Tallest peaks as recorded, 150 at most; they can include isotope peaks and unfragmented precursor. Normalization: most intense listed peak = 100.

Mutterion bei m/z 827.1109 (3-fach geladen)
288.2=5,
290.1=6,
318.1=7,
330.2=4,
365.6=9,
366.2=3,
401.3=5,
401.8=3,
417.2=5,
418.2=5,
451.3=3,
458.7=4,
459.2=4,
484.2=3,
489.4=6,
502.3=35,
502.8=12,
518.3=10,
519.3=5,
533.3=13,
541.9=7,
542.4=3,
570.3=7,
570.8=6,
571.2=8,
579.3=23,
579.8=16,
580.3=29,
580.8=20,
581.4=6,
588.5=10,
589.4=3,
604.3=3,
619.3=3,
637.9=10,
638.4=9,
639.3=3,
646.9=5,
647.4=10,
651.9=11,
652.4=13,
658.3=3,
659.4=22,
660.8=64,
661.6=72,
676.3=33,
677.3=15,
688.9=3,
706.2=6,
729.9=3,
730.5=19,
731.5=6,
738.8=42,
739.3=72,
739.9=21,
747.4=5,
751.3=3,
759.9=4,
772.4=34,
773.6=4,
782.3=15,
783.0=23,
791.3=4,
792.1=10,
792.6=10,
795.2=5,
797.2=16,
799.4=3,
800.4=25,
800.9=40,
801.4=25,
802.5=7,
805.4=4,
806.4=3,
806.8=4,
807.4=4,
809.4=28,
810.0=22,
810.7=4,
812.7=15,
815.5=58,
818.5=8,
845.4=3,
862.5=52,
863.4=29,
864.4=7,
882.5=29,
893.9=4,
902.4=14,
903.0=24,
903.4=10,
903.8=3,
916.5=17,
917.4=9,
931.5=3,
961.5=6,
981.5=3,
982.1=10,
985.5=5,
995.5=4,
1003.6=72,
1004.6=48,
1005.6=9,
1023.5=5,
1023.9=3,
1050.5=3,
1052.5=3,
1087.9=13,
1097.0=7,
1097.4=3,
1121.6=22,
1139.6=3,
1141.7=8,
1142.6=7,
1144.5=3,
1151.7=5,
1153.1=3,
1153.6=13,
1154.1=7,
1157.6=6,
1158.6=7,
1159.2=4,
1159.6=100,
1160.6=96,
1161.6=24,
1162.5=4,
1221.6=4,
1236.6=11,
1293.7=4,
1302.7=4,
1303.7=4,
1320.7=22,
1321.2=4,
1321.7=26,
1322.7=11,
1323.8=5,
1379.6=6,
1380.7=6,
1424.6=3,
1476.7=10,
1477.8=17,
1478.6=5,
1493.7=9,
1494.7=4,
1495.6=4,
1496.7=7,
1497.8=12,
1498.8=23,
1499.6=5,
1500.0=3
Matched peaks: 288.2 = y2, 417.2 = y3, 489.4 = b2, 502.3 = b8^2, 518.3 = y4, 579.3 = b10^2, 580.3 = y10^2, 588.5 = b3, 589.4 = b3 13C, 619.3 = y5, 651.9 = b11-18^2, 658.3 = y6-18, 659.4 = b4, 660.8 = b11^2, 661.6 = y11^2, 676.3 = y6, 677.3 = y6 13C, 730.5 = b5, 731.5 = b5 13C, 739.3 = y13^2, 782.3 = y14^2, 800.4 = b14-18^2, 809.4 = b14^2, 845.4 = y7-17, 862.5 = y7, 863.4 = y7 13C, 916.5 = b7, 917.4 = b7 13C, 961.5 = y8, 1003.6 = b8, 1004.6 = b8 13C, 1139.6 = b10-18, 1153.6 = b20^2, 1157.6 = b10, 1159.6 = y10, 1302.7 = b11-18, 1303.7 = b11-18 13C, 1320.7 = b11, 1379.6 = y12, 1380.7 = y12 13C, 1476.7 = y13
Hits:
1. [TMTpro]-ALVAAADSPGYPTVWGTTELR, confident
Mods: a TMTpro tag on the N-terminus
Molecular formula: C106[13C]7H176N26[15N]2O34
Precursor error: +1.2 ppm
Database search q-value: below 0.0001
From protein: N-succinyl-L,L-diaminopimelate aminotransferase alternative (KY5_5242, A0A291QEM9)
Residues: 49-69

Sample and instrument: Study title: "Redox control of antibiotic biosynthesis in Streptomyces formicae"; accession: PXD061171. Organism(s): Streptomyces formicae. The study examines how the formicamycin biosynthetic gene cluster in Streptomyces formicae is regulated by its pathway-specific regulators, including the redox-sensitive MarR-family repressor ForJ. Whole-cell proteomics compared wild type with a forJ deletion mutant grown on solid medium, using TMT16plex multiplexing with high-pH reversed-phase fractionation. Conditions of this sample: material: whole-cell biomass; medium: SFM agar; time: 5 days growth. Cleaved with trypsin. Acquired on Orbitrap Eclipse with CID. Fragments were measured at unit resolution, so match them within 0.5 m/z.